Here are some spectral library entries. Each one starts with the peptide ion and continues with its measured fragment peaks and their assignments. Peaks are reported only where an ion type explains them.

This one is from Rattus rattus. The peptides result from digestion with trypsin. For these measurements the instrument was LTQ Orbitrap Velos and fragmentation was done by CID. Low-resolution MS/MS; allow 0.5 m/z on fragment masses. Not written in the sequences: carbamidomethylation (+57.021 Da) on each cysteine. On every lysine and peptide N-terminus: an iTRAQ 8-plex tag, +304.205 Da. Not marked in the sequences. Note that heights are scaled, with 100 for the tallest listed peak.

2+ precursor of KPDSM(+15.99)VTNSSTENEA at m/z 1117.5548
709.56	4	a1
737.58	100	b1
738.67	13	b1 iso1
949.72	47	b3
950.68	7	b3 iso1
952.35	7	y9
1073.34	22	b14++
1183.67	6	b5
1282.82	7	b6
1383.79	5	b7
1480.54	6	y14-NH3
1497.63	51	y14
1498.71	31	y14 iso1
Estimated confidence: firm

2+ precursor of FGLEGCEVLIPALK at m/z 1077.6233
451.36	17	y1
452.33	10	b1
509.43	4	b2
564.42	6	y2
594.47	3	a3
622.36	6	b3
635.55	3	y3
732.57	89	y4
733.58	20	y4 iso1
751.49	12	b4
752.50	3	b4 iso1
845.65	9	y5
958.72	9	y6
959.76	3	y6 iso1
968.63	5	b6
1097.56	16	b7
1098.59	5	b7 iso1
1196.64	27	b8
1197.60	11	b8 iso1
1291.68	3	b9-H2O
1309.68	48	b9
1310.66	21	b9 iso1
1394.77	4	a10
1403.81	9	y10
1404.82	10	b10-H2O
1405.76	3	b10-H2O iso1
1422.75	100	b10
1423.71	58	b10 iso1
1532.80	4	y11
1590.81	4	b12
1703.07	9	y13
1703.97	15	b13
1705.04	6	b13 iso1
Estimated confidence: firm

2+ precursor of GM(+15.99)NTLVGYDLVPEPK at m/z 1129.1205
548.37	88	y2
549.39	14	y2 iso1
774.54	100	y4
775.52	32	y4 iso1
837.59	12	b5
873.64	17	y5
936.59	28	b6
937.59	8	b6 iso1
986.68	12	y6
987.69	7	y6 iso1
1101.69	9	y7
1156.55	9	b8
1271.60	30	b9
1272.65	17	b9 iso1
1321.69	31	y9
1322.78	19	y9 iso1
1384.74	19	b10
1385.70	12	b10 iso1
1420.77	37	y10
1421.78	11	y10 iso1
1483.77	91	b11
1484.77	79	b11 iso1
1709.86	31	b13
1710.88	26	b13 iso1
Estimated confidence: firm